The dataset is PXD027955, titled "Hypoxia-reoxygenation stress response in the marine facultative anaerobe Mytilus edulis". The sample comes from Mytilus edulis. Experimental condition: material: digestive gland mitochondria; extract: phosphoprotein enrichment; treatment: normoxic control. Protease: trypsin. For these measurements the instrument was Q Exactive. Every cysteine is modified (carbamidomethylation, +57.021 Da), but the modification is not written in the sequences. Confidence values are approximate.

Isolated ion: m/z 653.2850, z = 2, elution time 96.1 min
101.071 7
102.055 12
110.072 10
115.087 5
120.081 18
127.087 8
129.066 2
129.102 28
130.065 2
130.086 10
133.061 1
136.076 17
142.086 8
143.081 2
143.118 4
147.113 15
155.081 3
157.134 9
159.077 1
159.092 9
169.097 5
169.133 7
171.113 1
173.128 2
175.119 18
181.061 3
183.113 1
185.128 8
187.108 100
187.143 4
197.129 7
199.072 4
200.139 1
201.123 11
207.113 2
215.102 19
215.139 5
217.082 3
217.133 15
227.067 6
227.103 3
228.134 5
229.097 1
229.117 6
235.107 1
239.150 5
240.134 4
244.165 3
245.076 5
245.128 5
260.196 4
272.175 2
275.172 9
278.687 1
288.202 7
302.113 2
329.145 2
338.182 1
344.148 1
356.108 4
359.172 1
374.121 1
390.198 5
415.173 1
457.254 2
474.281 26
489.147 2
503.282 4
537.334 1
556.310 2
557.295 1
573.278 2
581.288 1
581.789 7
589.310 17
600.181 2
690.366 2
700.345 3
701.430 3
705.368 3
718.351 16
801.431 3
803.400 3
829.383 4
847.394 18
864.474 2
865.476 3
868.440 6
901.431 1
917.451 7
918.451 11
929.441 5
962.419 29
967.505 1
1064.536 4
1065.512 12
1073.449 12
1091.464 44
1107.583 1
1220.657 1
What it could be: {"DVEDEEDWIR": 0.99}
Precursor error: +2.6 ppm
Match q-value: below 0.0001
Neutral mass: 1304.555 Da
Assignments: imm(E) = 102.055, imm(W) = 159.092, y1 = 175.119, a2 = 187.108, internal-VE-CO = 201.123, b2 = 215.102, internal-ED-CO = 217.082, internal-ED-H2O = 227.067, internal-VE = 229.117, internal-ED = 245.076, y2 = 288.202, internal-DW = 302.113, b3 = 344.148, internal-EDE-H2O = 356.108, internal-EDE = 374.121, y3-NH3 = 457.254, y3 = 474.281, internal-DEED = 489.147, y4 = 589.310, y5-H2O = 700.345, y5 = 718.351, y6-H2O = 829.383, y6 = 847.394, y7 = 962.419, y8-H2O = 1073.449, y8 = 1091.464
Apparently also in the isolation window: AAPFNNWLDGAK, charge 2, m/z 652.33; its peaks: b2 = 143.081, y1 = 147.113, b3 = 240.134, y3 = 275.172, y4 = 390.198, y5 = 503.282, y7 = 803.400, y8 = 917.451